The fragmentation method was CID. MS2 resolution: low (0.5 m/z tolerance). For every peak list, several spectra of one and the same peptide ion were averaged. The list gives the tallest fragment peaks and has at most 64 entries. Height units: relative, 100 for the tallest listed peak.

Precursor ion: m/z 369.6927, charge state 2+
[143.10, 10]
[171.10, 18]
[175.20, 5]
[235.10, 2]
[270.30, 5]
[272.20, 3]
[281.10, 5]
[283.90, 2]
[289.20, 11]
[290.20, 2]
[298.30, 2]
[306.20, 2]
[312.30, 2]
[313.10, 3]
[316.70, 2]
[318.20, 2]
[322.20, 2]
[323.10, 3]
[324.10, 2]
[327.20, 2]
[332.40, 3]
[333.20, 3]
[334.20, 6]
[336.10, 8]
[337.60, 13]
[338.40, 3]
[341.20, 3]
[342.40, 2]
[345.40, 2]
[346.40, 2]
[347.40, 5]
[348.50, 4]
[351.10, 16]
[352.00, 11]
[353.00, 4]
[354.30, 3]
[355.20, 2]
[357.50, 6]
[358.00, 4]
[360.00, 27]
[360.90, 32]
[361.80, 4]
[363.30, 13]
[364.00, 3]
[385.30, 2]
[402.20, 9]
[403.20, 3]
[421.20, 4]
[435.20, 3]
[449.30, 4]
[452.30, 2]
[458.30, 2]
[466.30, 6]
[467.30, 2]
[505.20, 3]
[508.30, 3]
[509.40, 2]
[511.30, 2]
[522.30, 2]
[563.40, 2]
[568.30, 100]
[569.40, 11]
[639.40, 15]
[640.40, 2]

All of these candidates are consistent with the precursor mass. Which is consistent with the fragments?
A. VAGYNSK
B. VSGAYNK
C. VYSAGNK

VAGYNSK, labeled A.

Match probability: 95%
Peaks accounted for: 568.30: y5, 360.90: parent-18^2, 171.10: b2, 639.40: y6, 363.30: a4, 569.40: y5+i, 143.10: a2, 505.20: b5, 640.40: y6+i